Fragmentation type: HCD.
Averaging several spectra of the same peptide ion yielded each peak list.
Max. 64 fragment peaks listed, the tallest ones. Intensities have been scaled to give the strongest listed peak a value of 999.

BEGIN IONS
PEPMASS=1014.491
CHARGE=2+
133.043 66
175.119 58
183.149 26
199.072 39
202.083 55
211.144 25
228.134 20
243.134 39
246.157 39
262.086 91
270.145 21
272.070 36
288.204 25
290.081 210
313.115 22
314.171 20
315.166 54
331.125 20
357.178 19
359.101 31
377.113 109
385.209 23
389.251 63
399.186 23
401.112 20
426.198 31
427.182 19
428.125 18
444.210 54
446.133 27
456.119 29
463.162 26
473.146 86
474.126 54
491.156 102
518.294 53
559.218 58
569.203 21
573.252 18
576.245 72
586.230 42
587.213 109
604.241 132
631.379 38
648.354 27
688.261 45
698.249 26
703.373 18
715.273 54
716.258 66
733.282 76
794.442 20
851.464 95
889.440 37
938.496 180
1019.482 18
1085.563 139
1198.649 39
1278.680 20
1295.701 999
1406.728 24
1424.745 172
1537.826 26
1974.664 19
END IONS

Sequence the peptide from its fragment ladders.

Precursor m/z 1014.491, charge 2+, neutral mass 2026.967 Da.

Here is the y series, read from the C-terminus and starting from water plus a proton (19.018):
y1 175.119: +156.101 = R
y2 288.204: +113.085 = L/I
y3 389.251: +101.047 = T
y4 518.294: +129.043 = E
y5 631.379: +113.085 = L/I
y6 794.442: +163.063 = Y
y7 851.464: +57.022 = G
y8 938.496: +87.032 = S
y9 1085.563: +147.067 = F
y10 1198.649: +113.086 = L/I
y11 1295.701: +97.052 = P
y12 1424.745: +129.044 = E
y13 1537.826: +113.081 = L/I
From the final y ion to the whole peptide (MH+): 490.15 = a gap (residues unknown)

With a proton (1.007) as the starting point, the b ladder from the N-terminus reads:
b2 290.081: +289.074 = a mass that would fit C + W
b3 377.113: +87.032 = S
b4 491.156: +114.043 = N
b5 604.241: +113.085 = L/I
b6 733.282: +129.041 = E

What the steps support is <289.074>SNLEPLFSGYLETLR; they leave the rest open. I and L are not distinguished.

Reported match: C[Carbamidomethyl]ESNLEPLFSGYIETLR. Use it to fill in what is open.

Gap 289.074 -> C[Carbamidomethyl]E (289.073)
The peptide's calculated mass is 2026.967 Da.

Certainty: 99%
Marked peaks:
| m/z | ion |
|---|---|
| 175.12 | y1 |
| 288.20 | y2 |
| 389.25 | y3 |
| 518.29 | y4 |
| 631.38 | y5 |
| 794.44 | y6 |
| 851.46 | y7 |
| 938.50 | y8 |
| 1085.56 | y9 |
| 1198.65 | y10 |
| 1295.70 | y11 |
| 648.35 | y11 2+ |
| 1424.75 | y12 |
| 1537.83 | y13 |
| 290.08 | b2 |
| 377.11 | b3 |
| 491.16 | b4 |
| 604.24 | b5 |
| 733.28 | b6 |
| 1278.68 | y11-NH3 |
| 1406.73 | y12-H2O |
| 272.07 | b2-H2O |
| 359.10 | b3-H2O |
| 473.15 | b4-H2O |
| 474.13 | b4-NH3 |
| 586.23 | b5-H2O |
| 587.21 | b5-NH3 |
| 715.27 | b6-H2O |
| 716.26 | b6-NH3 |
| 133.04 | a1 |
| 262.09 | a2 |
| 463.16 | a4 |
| 576.25 | a5 |
| 183.15 | int(PL-CO) |
| 202.08 | int(SN) |
| 211.14 | int(PL) |
| 228.13 | int(NL) |
| 243.13 | int(LE) |
| 313.12 | int(ESN-H2O) |
| 315.17 | int(SNL) |
| 331.13 | int(ESN) |
| 357.18 | int(NLE) |
| 444.21 | int(ESNL) |